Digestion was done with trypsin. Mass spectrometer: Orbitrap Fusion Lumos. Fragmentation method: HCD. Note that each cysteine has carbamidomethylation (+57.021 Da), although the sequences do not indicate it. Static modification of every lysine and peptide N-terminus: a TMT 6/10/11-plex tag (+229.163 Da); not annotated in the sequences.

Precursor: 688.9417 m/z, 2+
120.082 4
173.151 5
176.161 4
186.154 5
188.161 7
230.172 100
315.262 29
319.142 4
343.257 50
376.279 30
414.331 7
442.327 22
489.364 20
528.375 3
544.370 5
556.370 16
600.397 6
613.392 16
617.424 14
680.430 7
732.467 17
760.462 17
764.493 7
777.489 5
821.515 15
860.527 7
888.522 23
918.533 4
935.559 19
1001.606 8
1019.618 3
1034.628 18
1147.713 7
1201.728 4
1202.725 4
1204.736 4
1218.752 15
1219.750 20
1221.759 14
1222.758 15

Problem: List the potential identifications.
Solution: LVNGFQLK
Reliability: confident

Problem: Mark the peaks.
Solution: 376.279 y1; 489.364 y2; 617.424 y3; 764.493 y4; 821.515 y5; 935.559 y6; 1034.628 y7; 343.257 b1; 442.327 b2; 556.370 b3; 613.392 b4; 760.462 b5; 888.522 b6; 1001.606 b7; 600.397 y3-NH3; 918.533 y6-NH3; 315.262 a1; 414.331 a2; 528.375 a3; 732.467 a5; 860.527 a6; 680.430 prec-NH3^2; 319.142 internal NGF; 120.082 immonium F; 230.172 tag ion

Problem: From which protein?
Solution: RNA-binding protein Hfq (hfq, B8FWE3), residues 27 to 34.

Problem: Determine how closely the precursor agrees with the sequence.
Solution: The calculated value is m/z 688.9369, and the resulting error is +6.9 ppm.

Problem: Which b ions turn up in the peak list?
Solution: b1, b2, b3, b4, b5, b6 and b7.

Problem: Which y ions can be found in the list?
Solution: y1, y2, y3, y4, y5, y6 and y7.